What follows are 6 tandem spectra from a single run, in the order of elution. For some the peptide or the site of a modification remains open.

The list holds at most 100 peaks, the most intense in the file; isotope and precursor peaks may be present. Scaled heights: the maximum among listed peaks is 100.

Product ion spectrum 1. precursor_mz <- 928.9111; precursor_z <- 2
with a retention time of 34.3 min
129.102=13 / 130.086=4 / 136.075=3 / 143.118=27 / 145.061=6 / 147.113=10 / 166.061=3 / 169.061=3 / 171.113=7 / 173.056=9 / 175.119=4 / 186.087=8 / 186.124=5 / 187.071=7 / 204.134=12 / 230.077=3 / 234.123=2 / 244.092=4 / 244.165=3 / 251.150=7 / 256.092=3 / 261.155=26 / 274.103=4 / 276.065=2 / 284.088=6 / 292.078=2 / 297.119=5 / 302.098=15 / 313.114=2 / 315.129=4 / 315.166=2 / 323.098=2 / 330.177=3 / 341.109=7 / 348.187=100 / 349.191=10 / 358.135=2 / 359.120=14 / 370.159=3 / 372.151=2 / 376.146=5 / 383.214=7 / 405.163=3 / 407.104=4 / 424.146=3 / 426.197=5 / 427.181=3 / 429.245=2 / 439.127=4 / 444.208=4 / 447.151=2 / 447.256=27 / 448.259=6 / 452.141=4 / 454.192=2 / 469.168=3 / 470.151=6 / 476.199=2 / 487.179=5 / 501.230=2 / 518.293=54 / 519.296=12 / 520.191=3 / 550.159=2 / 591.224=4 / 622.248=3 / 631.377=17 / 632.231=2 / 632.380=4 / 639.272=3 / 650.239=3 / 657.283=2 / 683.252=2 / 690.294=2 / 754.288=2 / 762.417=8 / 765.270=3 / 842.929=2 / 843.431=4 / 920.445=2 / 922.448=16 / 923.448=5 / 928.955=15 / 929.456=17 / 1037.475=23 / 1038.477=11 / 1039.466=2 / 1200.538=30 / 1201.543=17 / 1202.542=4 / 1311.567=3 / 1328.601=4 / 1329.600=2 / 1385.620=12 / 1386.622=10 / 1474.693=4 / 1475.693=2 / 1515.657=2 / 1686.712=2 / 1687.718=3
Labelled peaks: 147.11 y1, 204.13 y2, 261.16 y3, 348.19 y4, 447.26 y5, 518.29 y6, 631.38 y7, 762.42 y8, 922.45 y9, 1037.48 y10, 1200.54 y11, 1328.60 y12, 1385.62 y13, 1686.71 y16, 171.11 b2, 657.28 b7, 129.10 y1-H2O, 130.09 y1-NH3, 186.12 y2-H2O, 330.18 y4-H2O, 429.25 y5-H2O, 1311.57 y12-NH3, 454.19 b5-H2O, 639.27 b7-H2O, 143.12 a2, 145.06 int. SG, 169.06 int. GE-H2O, 173.06 int. N[+0.9840]G, 186.09 int. GQ, 187.07 int. GE, 244.09 int. GEG, 276.07 int. DC[+57.0215], 284.09 int. N[+0.9840]GE-H2O, 292.08 int. C[+57.0215]M, 297.12 int. EGQ-H2O, 302.10 int. N[+0.9840]GE, 315.13 int. EGQ, 315.17 int. AVSG, 359.12 int. N[+0.9840]GEG, 372.15 int. GEGQ, 405.16 int. C[+57.0215]MI, 407.10 int. DC[+57.0215]M, 439.13 int. YDC[+57.0215], 476.20 int. C[+57.0215]MIA, 520.19 int. DC[+57.0215]MI, 136.08 imm Y, 349.19 y4 isotope, 448.26 y5 isotope, 519.30 y6 isotope, 632.38 y7 isotope, 923.45 y9 isotope, 1038.48 y10 isotope, 1201.54 y11 isotope, 1202.54 y11 2nd isotope, 1329.60 y12 isotope, 1386.62 y13 isotope, 1687.72 y16 isotope
Best candidate: GIN[+0.9840]GEGQYDC[+57.0215]MIAVSGGK (confidence 0.98)
Theoretical neutral mass: 1855.8080 Da
Intensity explained: 78%
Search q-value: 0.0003
Protein match: Putative outer membrane protein (VSAL_I0165, B6EPC2)
Precursor neutral mass: 1855.808 Da

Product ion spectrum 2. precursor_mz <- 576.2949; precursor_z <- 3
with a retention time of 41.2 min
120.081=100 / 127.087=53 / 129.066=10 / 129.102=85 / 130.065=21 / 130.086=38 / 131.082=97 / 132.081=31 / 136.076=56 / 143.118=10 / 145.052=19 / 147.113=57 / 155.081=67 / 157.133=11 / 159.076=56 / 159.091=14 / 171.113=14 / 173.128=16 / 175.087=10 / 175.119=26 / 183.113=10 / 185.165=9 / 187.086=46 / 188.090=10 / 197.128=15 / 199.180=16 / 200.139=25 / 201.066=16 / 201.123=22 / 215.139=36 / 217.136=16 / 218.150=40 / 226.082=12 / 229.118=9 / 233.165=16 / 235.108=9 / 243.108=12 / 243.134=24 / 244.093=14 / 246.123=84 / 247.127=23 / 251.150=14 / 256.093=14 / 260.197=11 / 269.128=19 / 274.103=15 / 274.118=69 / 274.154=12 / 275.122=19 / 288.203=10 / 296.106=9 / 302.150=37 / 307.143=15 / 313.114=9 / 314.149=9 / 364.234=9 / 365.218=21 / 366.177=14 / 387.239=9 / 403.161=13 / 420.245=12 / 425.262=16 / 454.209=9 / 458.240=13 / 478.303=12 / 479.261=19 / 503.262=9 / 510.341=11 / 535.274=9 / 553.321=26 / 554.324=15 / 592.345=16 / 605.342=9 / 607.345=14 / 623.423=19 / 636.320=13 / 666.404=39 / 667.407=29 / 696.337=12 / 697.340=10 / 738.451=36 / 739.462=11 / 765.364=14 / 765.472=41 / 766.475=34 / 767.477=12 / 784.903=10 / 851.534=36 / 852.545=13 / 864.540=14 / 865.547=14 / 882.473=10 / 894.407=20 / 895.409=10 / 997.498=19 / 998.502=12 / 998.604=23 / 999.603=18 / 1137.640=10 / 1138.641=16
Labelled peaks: 147.11 y1, 218.15 y2, 365.22 y3, 183.11 y3++, 478.30 y4, 607.35 y5, 882.47 y7, 997.50 y8, 784.90 y13++, 159.08 b2, 129.10 y1-H2O, 130.09 y1-NH3, 200.14 y2-H2O, 201.12 y2-NH3, 131.08 a2, 120.08 imm F, 998.50 y8 isotope
Best candidate: SAENSLKN[+0.9840]FQELFAK (confidence 0.90) or SAENSLKNFQ[+0.9840]ELFAK (confidence 0.05)
Positional isomers that this scan does not fully resolve.
Theoretical neutral mass: 1725.8574 Da
Intensity explained: 28%
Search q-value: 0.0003
Protein match: 2,3-bisphosphoglycerate-independent phosphoglycerate mutase (gpmI, B6EHF5)
Precursor neutral mass: 1725.863 Da

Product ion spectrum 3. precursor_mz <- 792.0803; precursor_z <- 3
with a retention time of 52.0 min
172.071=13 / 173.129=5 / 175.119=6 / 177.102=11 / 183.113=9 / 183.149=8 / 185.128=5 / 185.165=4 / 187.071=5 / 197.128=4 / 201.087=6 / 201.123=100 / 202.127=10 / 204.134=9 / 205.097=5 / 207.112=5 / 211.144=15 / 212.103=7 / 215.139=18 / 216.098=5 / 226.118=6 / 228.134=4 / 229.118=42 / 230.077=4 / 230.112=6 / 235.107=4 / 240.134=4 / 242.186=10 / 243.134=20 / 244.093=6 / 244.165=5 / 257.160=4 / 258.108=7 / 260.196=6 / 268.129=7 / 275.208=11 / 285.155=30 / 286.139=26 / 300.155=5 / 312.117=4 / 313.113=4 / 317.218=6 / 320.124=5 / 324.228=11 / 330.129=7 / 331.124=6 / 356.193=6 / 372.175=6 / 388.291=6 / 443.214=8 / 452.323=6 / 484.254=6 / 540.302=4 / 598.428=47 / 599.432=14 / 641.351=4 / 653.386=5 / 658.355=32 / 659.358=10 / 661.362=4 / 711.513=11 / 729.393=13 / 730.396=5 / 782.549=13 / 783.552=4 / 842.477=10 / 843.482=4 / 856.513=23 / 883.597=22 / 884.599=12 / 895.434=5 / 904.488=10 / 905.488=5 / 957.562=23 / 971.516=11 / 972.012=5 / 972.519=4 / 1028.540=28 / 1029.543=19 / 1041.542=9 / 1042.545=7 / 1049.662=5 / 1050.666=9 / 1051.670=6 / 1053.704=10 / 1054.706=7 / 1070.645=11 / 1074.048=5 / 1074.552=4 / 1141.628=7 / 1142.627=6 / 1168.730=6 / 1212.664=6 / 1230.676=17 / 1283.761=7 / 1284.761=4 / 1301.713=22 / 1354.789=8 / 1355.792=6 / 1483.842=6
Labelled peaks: 275.21 y2, 388.29 y3, 598.43 y5, 711.51 y6, 782.55 y7, 883.60 y8, 1053.70 y10, 1168.73 y11, 1283.76 y12, 1354.79 y13, 1483.84 y14, 971.52 y18++, 229.12 b2, 286.14 b3, 268.13 b3-H2O, 201.12 a2, 313.11 int. NN[+0.9840]T-H2O, 324.23 int. LPL, 331.12 int. NN[+0.9840]T, 452.32 int. PLLK, 202.13 a2 isotope, 599.43 y5 isotope, 783.55 y7 isotope, 884.60 y8 isotope, 972.01 y18++ isotope, 972.52 y18++ 2nd isotope, 1054.71 y10 isotope, 1284.76 y12 isotope, 1355.79 y13 isotope
Best candidate: DLGFNN[+0.9840]TQEADDGLTALPLLKK (confidence 0.60) or DLGFNNTQ[+0.9840]EADDGLTALPLLKK (confidence 0.20) or DLGFN[+0.9840]NTQEADDGLTALPLLKK (confidence 0.10)
Positional isomers that this scan does not fully resolve.
Protein match: Chemotaxis protein CheY-3 (cheY, B6EJB9)
Precursor neutral mass: 2373.219 Da

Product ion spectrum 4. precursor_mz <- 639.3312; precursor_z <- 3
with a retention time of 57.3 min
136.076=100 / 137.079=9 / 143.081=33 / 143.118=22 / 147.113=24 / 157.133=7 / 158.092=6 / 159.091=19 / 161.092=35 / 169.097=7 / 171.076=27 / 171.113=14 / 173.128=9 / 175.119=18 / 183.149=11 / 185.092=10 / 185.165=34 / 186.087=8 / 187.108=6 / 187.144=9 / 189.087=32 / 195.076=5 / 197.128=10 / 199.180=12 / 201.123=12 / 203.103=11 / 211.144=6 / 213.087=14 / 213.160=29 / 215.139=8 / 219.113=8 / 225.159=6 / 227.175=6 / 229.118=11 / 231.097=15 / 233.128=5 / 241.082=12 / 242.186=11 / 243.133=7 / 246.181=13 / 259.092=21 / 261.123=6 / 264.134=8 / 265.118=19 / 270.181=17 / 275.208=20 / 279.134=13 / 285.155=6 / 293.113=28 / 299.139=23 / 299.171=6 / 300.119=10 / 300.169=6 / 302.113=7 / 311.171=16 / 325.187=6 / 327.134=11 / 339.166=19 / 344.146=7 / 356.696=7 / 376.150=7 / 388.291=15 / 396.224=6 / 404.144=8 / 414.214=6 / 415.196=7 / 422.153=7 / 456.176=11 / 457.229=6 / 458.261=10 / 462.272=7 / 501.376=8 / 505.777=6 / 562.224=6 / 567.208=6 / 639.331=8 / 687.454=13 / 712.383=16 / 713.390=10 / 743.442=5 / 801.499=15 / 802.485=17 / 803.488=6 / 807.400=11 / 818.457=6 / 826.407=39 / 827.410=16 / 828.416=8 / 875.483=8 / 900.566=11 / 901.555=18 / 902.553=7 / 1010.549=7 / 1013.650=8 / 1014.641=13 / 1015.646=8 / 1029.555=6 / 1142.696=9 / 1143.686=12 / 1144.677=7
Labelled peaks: 147.11 y1, 275.21 y2, 388.29 y3, 501.38 y4, 687.45 y5, 802.49 y6, 901.56 y7, 1014.64 y8, 1143.69 y9, 189.09 b2, 171.08 b2-H2O, 300.12 b3-H2O, 161.09 a2, 639.33 precursor+++, 404.14 int. EEY-H2O, 415.20 int. N[+0.9840]WL, 422.15 int. EEY, 456.18 int. EYY, 457.23 int. ELVN[+0.9840], 136.08 imm Y, 159.09 imm W, 137.08 imm Y isotope, 803.49 y6 isotope, 902.55 y7 isotope, 1015.65 y8 isotope
Best candidate: STEEYYELVN[+0.9840]WLLKK (confidence 0.90)
Theoretical neutral mass: 1914.9615 Da
Intensity explained: 34%
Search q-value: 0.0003
Protein match: Thiol:disulfide interchange protein (dsbA, B6ENZ4)
Precursor neutral mass: 1914.972 Da

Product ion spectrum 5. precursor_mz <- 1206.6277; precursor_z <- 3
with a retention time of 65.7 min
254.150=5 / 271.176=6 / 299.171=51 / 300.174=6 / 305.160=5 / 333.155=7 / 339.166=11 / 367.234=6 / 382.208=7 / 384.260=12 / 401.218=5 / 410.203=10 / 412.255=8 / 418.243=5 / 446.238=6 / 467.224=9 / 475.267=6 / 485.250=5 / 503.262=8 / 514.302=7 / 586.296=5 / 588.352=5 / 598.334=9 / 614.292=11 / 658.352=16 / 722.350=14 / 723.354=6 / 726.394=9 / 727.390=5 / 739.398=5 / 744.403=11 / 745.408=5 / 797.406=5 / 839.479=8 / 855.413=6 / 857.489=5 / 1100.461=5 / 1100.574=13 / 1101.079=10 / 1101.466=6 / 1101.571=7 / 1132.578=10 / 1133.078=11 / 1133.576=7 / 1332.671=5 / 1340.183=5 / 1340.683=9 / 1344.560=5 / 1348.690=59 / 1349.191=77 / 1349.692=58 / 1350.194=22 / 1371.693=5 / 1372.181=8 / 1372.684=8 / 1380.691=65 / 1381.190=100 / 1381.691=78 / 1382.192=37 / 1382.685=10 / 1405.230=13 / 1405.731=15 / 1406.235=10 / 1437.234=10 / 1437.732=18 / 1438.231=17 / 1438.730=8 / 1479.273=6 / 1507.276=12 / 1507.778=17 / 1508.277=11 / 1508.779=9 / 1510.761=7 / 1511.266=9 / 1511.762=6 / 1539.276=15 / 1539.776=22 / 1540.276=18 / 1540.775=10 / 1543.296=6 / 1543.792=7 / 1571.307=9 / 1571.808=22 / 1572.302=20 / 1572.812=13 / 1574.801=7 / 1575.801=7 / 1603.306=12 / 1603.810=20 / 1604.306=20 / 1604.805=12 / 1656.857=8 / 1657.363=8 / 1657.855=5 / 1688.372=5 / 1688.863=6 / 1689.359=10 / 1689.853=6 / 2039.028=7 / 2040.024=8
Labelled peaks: 722.35 y6, 1132.58 y20++, 1380.69 y25++, 1437.23 y26++, 1510.76 y27++, 1539.28 y28++, 1574.80 y29++, 1603.31 y30++, 1688.37 y32++, 299.17 b3, 412.26 b4, 744.40 b8, 857.49 b9, 658.35 y6-CH4SO, 1100.57 y20-CH4SO++, 1348.69 y25-CH4SO++, 1371.69 y25-H2O++, 1405.23 y26-CH4SO++, 1507.28 y28-CH4SO++, 1571.31 y30-CH4SO++, 726.39 b8-H2O, 839.48 b9-H2O, 271.18 a3, 384.26 a4, 333.16 int. GAGF, 382.21 int. IPGN, 300.17 b3 isotope, 723.35 y6 isotope, 745.41 b8 isotope, 1101.08 y20-CH4SO++ isotope, 1101.57 y20-CH4SO++ 2nd isotope, 1133.08 y20++ isotope, 1133.58 y20++ 2nd isotope, 1349.19 y25-CH4SO++ isotope, 1349.69 y25-CH4SO++ 2nd isotope, 1350.19 y25-CH4SO++ 3rd isotope, 1381.19 y25++ isotope, 1381.69 y25++ 2nd isotope, 1382.19 y25++ 3rd isotope, 1405.73 y26-CH4SO++ isotope, 1406.24 y26-CH4SO++ 2nd isotope, 1437.73 y26++ isotope, 1438.23 y26++ 2nd isotope, 1438.73 y26++ 3rd isotope, 1507.78 y28-CH4SO++ isotope, 1508.28 y28-CH4SO++ 2nd isotope, 1508.78 y28-CH4SO++ 3rd isotope, 1511.27 y27++ isotope, 1511.76 y27++ 2nd isotope, 1539.78 y28++ isotope, 1540.28 y28++ 2nd isotope, 1540.78 y28++ 3rd isotope, 1571.81 y30-CH4SO++ isotope, 1572.30 y30-CH4SO++ 2nd isotope, 1572.81 y30-CH4SO++ 3rd isotope, 1603.81 y30++ isotope, 1604.31 y30++ 2nd isotope, 1604.81 y30++ 3rd isotope, 1688.86 y32++ isotope, 1689.36 y32++ 2nd isotope, 1689.85 y32++ 3rd isotope
Best candidate: IQGIGAGFIPGNLDLTLIDRVEAVTSEDSIEM[+15.9949]AR via the M+1 peak (confidence 0.90)
Theoretical neutral mass: 3615.8454 Da
Intensity explained: 81%
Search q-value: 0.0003
Protein match: Cysteine synthase (cysK, B6EJQ9)
Precursor neutral mass: 3616.861 Da (M+1 peak)

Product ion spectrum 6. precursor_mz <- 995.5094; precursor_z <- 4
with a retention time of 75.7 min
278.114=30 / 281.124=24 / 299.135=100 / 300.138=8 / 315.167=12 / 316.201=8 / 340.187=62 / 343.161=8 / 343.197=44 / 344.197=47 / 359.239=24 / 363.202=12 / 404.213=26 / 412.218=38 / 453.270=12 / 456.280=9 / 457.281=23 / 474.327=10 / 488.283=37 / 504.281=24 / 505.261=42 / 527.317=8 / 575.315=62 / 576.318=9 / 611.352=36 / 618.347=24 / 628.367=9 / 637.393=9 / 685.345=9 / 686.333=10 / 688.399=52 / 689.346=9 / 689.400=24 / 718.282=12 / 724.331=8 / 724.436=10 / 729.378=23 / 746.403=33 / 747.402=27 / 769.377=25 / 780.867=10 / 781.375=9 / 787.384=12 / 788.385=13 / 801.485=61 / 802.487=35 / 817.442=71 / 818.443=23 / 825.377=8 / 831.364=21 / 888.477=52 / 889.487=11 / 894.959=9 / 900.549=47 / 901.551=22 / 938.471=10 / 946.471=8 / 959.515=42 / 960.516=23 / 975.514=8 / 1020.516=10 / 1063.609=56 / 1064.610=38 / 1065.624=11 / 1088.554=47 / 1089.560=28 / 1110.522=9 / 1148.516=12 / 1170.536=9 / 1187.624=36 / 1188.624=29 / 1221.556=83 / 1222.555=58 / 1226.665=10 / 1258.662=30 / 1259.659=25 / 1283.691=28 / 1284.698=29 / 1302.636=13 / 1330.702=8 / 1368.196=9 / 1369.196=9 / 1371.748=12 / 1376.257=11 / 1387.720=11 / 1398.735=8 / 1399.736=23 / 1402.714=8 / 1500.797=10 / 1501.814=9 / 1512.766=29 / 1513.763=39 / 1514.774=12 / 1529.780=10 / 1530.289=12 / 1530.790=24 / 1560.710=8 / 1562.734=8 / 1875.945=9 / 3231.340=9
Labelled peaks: 404.21 y4, 505.26 y5, 618.35 y6, 746.40 y7, 817.44 y8, 888.48 y9, 959.52 y10, 1088.55 y11, 1187.62 y12, 1258.66 y13, 1371.75 y14, 1500.80 y15, 1330.70 y26++, 278.11 b3, 504.28 b5, 1221.56 b11, 724.33 b13++, 780.87 b14++, 315.17 y3-H2O, 729.38 y7-NH3, 340.19 int. PEL, 343.16 int. EAAA, 343.20 int. QLT, 453.27 int. PELI, 747.40 y7 isotope, 781.38 b14++ isotope, 818.44 y8 isotope, 889.49 y9 isotope, 960.52 y10 isotope, 1089.56 y11 isotope, 1188.62 y12 isotope, 1222.56 b11 isotope, 1259.66 y13 isotope, 1501.81 y15 isotope
Best candidate: GGYILKDC[+57.0215]EGQPELIFIATGSEVELAVEAAAQLTAEGK via the M+1 peak (confidence 0.99)
Theoretical neutral mass: 3976.9980 Da
Intensity explained: 42%
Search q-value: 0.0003
Protein match: Transketolase (tktA, B6EMW0)
Precursor neutral mass: 3978.008 Da (M+1 peak)

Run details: Sample source (organism): Aliivibrio salmonicida LFI1238. Sample conditions: strain: LFI1238; medium: minimal medium with 1% beta-chitin as sole carbon source; time: mid-exponential phase. Proteins were digested with trypsin. The mass spectrometer used was Q Exactive, with HCD as the fragmentation method.